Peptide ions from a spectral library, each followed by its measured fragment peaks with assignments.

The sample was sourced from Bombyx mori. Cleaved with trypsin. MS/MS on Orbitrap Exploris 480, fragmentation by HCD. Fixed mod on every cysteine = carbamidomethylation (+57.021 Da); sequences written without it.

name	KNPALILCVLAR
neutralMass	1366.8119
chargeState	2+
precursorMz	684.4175
m/e,Relative intensity,assignment
147.1137,0.110,
158.0931,0.055,y1-NH3
159.0928,0.260,
169.0983,0.181,int. PA
169.1349,0.109,
173.1297,0.043,
175.1201,0.309,y1
181.0970,0.051,
184.1095,0.068,int. NP-CO
185.1660,0.043,
191.0836,0.044,
197.1292,0.066,
198.0889,0.042,
198.1252,0.072,
199.1822,0.056,int. LI-CO
207.1147,0.051,
208.1097,0.094,
209.0926,0.134,
212.1044,0.096,int. NP
217.1358,0.060,
225.1002,0.045,
226.1203,0.209,b2-NH3
227.1753,0.038,int. LI
242.1507,0.053,
243.1088,0.046,
243.1441,0.165,b2
245.1302,0.045,
266.1128,0.040,
272.1762,0.044,
282.1831,0.192,int. PAL
283.1400,0.077,int. NPA
284.1764,0.052,
288.2019,0.039,
291.1686,0.080,
292.1282,0.067,
301.1275,0.041,
395.2685,0.068,int. PALI
396.2207,0.040,
402.1997,0.061,
411.1509,0.038,
419.2266,0.050,
420.1019,0.044,
438.1645,0.077,
532.3154,0.099,
599.3433,0.050,
618.3439,0.165,y5
667.3144,0.065,
675.3727,0.040,
701.3469,0.049,
718.3932,0.089,
731.4295,0.342,y6
800.4128,0.118,
831.4750,0.060,
844.5140,0.355,y7
898.5168,0.041,
957.6005,0.305,y8
959.5878,0.048,
1011.5563,0.056,
1012.5560,0.083,
1028.6385,0.146,y9
1125.6877,1.000,y10
1239.7305,0.168,y11
1241.6975,0.038,
1250.6975,0.087,
Est. probability: 99%

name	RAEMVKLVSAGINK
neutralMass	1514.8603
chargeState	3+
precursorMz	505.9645
m/e,Relative intensity,assignment
153.0670,0.050,
158.0940,0.088,
159.0933,0.115,
169.1347,0.149,
170.0610,0.078,
175.0908,0.107,
175.1200,0.268,
183.1512,0.059,
185.1659,0.171,
187.1084,0.084,
197.1302,0.054,
209.0937,0.060,
215.1152,0.050,
216.0975,0.084,int. SAG
226.1203,0.179,
232.1420,0.853,
234.1250,0.218,
244.1328,0.087,y2-NH3
261.1579,0.310,y2
262.1210,0.084,
285.1582,0.054,int. GIN
286.1508,0.063,
301.1635,0.067,
329.1889,0.051,
330.1436,0.092,
347.1705,0.267,
357.1902,0.173,b3
396.1274,0.065,
400.7477,0.051,
405.1319,0.165,
405.7398,0.136,b7-H2O(2+)
414.7457,0.128,b7(2+)
417.0922,1.000,
419.0879,0.282,
431.2663,0.092,y4
435.1004,0.067,
445.0870,0.392,
447.0862,0.123,
460.2379,0.076,a4
474.1146,0.053,
488.2318,0.288,b4
502.1097,0.205,
502.3000,0.097,y5
510.2348,0.300,
549.2452,0.051,
559.3059,0.401,a5
566.2756,0.051,
567.2557,0.500,
581.2712,0.140,
587.3014,0.487,b5
589.3348,0.417,y6
604.3279,0.240,
671.3303,0.054,
688.4038,0.224,y7
694.3575,0.075,
703.3792,0.275,
715.3973,0.349,b6
751.3799,0.364,
752.3710,0.099,
801.4866,0.137,y8
802.4600,0.212,
828.4846,0.054,b7
899.4975,0.064,
908.4323,0.124,
Est. probability: 99%

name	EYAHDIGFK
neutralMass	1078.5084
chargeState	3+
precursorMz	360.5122
m/e,Relative intensity,assignment
119.0499,0.023,
120.0815,0.379,imm F
129.1030,0.332,y1-H2O
130.0871,0.288,y1-NH3
136.0766,0.791,imm Y
138.0676,0.020,
147.1137,0.392,y1
153.0674,0.033,
158.0939,0.039,
166.0622,0.054,
175.1201,0.206,
177.1031,0.102,
181.1098,0.090,int. AH-CO
187.1459,0.026,
192.0778,0.060,
201.1244,0.060,int. DI-CO
202.0874,0.089,
207.1143,0.040,
209.1046,0.242,int. AH
219.1141,0.022,
229.1205,0.027,int. DI
231.1154,0.029,
242.1044,0.022,b4-H2O(2+)
247.1093,0.624,
253.0947,0.126,int. HD
265.1205,0.042,a2
271.1774,0.032,
275.1057,0.038,b2-H2O
276.1723,0.018,y2-H2O
285.1258,0.034,
286.1385,0.035,
288.2053,0.038,
294.1835,0.101,y2
299.6198,0.022,b5-H2O(2+)
324.1326,0.128,int. AHD
338.1851,0.048,
351.2048,0.224,y3
351.6879,0.138,
352.1940,0.045,
358.6924,0.185,y6(2+)
372.1700,0.017,int. YAH
376.6920,0.020,
389.2530,0.079,
394.2123,0.089,y7(2+)
409.2221,0.092,
423.2003,0.022,int. HDIG
445.2517,0.016,
455.2067,0.044,
464.2906,0.081,y4
483.2019,0.042,b4-H2O
487.1944,0.026,int. YAHD
494.2408,0.041,
542.2737,0.027,
570.2646,0.032,
579.3187,0.159,y5
598.2281,0.135,b5-H2O
604.3265,0.019,
615.2557,0.040,
630.3483,0.018,
641.3104,0.027,
647.3559,0.236,
647.4843,0.018,
648.3582,1.000,
716.3746,0.040,y6
Est. probability: 99%

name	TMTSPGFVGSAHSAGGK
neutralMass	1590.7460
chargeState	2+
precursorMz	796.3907
m/e,Relative intensity,assignment
155.0821,0.136,int. PG
157.0981,0.450,int. VG
159.0929,0.061,
171.0779,0.239,
175.1205,0.249,
198.1249,0.065,
205.1018,0.727,a2
225.0991,0.053,int. HS
225.1251,0.063,
226.1202,0.410,
232.1415,0.106,
233.0970,0.588,b2
242.1150,0.057,int. SPG
242.1515,0.138,
261.1563,0.133,y3
276.1687,0.271,
302.1528,0.208,int. PGF
316.1347,0.250,b3-H2O
317.1164,0.052,
332.1951,0.082,y4
334.1446,0.177,b3
335.1236,0.126,
339.2049,0.113,
346.1753,0.089,
373.2260,0.091,
385.1552,0.082,
391.1962,0.055,
401.2189,0.106,y5-H2O
403.1656,0.195,b4-H2O
419.2286,0.203,y5
434.1956,0.082,
462.2698,0.204,
502.1970,0.064,
556.2877,0.188,y6
577.2986,0.063,y13-H2O(2+)
586.3002,0.576,y13(2+)
621.7849,0.100,b13-H2O(2+)
627.3259,0.131,y7
629.8156,0.110,y14(2+)
679.3419,0.066,
714.3584,0.129,y8
738.4155,0.056,
752.3649,0.077,
753.3677,0.194,y9-H2O
763.9366,0.073,
771.3801,0.751,y9
778.3794,0.363,
780.3583,0.074,
787.3867,0.064,parent-H2O(2+)
840.4064,0.074,
870.4496,0.405,y10
904.3690,0.287,
907.4109,0.069,
911.4409,0.054,
971.4022,0.074,
1017.4882,0.256,
1043.4994,0.054,
1074.5386,0.291,y12
1153.5872,0.110,y13-H2O
1171.5944,1.000,y13
1173.5820,0.088,
1242.5671,0.403,b13-H2O
1258.6248,0.175,y14
1359.6753,0.182,y15
Est. probability: 90%

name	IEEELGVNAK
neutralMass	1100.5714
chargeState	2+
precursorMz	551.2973
m/e,Relative intensity,assignment
120.0816,0.026,
129.1030,0.161,y1-H2O
130.0875,0.056,y1-NH3
136.0769,0.031,
147.1136,0.137,y1
175.1207,0.040,
186.0889,0.028,int. NA
189.0888,0.036,
195.0784,0.033,
197.1294,0.062,
200.1411,0.029,y2-H2O
213.0888,0.040,
215.1405,1.000,a2
217.0828,0.045,
218.1511,0.133,y2
231.0989,0.084,int. EE-CO
241.0838,0.139,int. EE-H2O
243.1356,0.656,b2
259.0946,0.161,int. EE
270.1474,0.022,
271.1419,0.094,int. GVN
297.1581,0.022,
314.1842,0.023,y3-H2O
315.1685,0.149,y3-NH3
326.1728,0.024,
332.1948,0.480,y3
342.1784,0.063,int. GVNA
352.1159,0.022,
354.1692,0.071,b3-H2O
370.1270,0.073,int. EEE-H2O
372.1793,0.107,b3
384.2274,0.037,int. LGVN
388.1395,0.068,int. EEE
411.1880,0.074,
414.2384,0.030,y4-NH3
429.2034,0.049,int. EELG
431.2649,0.133,y4
455.2693,0.025,
471.2643,0.047,y5-NH3
482.2661,0.026,
483.2141,0.034,b4-H2O
488.1951,0.021,
488.2861,0.588,y5
500.2742,0.027,
501.2168,0.049,
510.2629,0.027,
528.2744,0.030,
533.2880,0.045,
540.2340,0.041,
558.2432,0.026,
584.3386,0.029,y6-NH3
601.3711,0.402,y6
695.3530,0.028,
712.4052,0.062,y7-H2O
713.3746,0.053,
730.4137,0.222,y7
803.4662,0.032,
824.4056,0.031,
841.4468,0.106,y8-H2O
842.4383,0.069,y8-NH3
859.4578,0.533,y8
952.4790,0.023,
970.4924,0.088,y9-H2O
988.5007,0.333,y9
Est. probability: 99%

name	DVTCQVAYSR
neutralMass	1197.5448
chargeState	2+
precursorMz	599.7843
m/e,Relative intensity,assignment
127.0875,0.069,
129.1032,0.155,
130.0873,0.070,
133.0439,0.103,imm C(cam)
136.0767,0.133,imm Y
142.0873,0.054,
147.1139,0.118,
169.0984,0.039,
171.0771,0.032,
171.1142,0.049,int. VA
175.1203,0.169,y1
178.0673,0.037,
185.1661,0.060,
187.1091,1.000,a2
199.1087,0.033,
201.1249,0.032,int. VT
213.1613,0.036,
215.1042,0.330,b2
216.1044,0.032,
225.1000,0.039,
226.1567,0.038,
227.0494,0.045,
228.1348,0.031,int. QV
234.0926,0.061,int. TC-CO
244.1667,0.100,
245.1260,0.053,y2-NH3
260.1990,0.036,
262.0878,0.174,int. TC
262.1523,0.144,y2
272.1716,0.035,
289.0988,0.104,int. CQ
298.1420,0.066,b3-H2O
315.1695,0.031,
316.1521,0.086,b3
358.2141,0.041,
372.2624,0.044,
388.1666,0.039,int. CQV
390.1460,0.092,int. TCQ
408.1924,0.036,y3-NH3
425.2161,0.200,y3
433.6999,0.054,y7-NH3(2+)
442.2138,0.044,y7(2+)
486.2781,0.072,
489.2141,0.042,int. VTCQ
496.2550,0.513,y4
538.3074,0.045,
571.3705,0.185,
586.3010,0.178,
590.3300,0.035,
595.3243,0.454,y5
602.2884,0.035,
701.3264,0.049,
705.3768,0.035,y6-H2O
706.3591,0.134,y6-NH3
723.3839,0.581,y6
812.4000,0.055,
866.3972,0.032,y7-NH3
883.4158,0.425,y7
913.4484,0.031,
940.4353,0.030,
967.4437,0.042,y8-NH3
984.4641,0.575,y8
986.5201,0.049,
1060.5940,0.038,
Est. probability: 99%